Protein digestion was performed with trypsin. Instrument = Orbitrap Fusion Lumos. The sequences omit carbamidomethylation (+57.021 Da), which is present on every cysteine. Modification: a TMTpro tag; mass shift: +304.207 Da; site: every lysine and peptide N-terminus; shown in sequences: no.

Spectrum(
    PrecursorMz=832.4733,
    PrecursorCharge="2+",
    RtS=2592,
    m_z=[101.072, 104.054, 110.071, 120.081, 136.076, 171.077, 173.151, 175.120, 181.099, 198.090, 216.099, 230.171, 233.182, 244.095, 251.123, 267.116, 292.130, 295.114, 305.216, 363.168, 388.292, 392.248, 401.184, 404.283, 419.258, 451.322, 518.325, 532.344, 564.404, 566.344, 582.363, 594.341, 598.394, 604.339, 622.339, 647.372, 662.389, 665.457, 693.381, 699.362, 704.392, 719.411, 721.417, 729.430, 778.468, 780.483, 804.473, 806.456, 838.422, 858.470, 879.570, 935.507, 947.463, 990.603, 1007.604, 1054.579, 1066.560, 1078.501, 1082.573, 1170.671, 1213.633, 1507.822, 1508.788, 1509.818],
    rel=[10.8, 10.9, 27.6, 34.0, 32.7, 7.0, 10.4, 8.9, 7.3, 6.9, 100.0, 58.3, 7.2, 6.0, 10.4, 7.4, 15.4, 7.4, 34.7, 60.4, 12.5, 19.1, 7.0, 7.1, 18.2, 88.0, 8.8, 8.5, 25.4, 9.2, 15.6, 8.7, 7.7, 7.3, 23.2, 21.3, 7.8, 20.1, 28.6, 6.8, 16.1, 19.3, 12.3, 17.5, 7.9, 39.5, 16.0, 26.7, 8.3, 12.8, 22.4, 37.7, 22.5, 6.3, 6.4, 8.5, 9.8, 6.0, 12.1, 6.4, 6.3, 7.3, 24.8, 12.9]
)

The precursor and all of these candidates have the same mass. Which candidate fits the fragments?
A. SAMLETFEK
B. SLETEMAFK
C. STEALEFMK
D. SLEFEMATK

Option C. A count of matched b and y ions gives 3 for A, 5 for B, 10 for C and 3 for D.

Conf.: probable, 90%
Peak identities: 451.322 (y1), 582.363 (y2), 729.430 (y3), 858.470 (y4), 392.248 (b1), 622.339 (b3), 693.381 (b4), 806.456 (b5), 935.507 (b6), 1082.573 (b7), 594.341 (a3), 778.468 (a5), 1054.579 (a7), 104.054 (imm(M)), 120.081 (imm(F)), 305.216 (intact tag)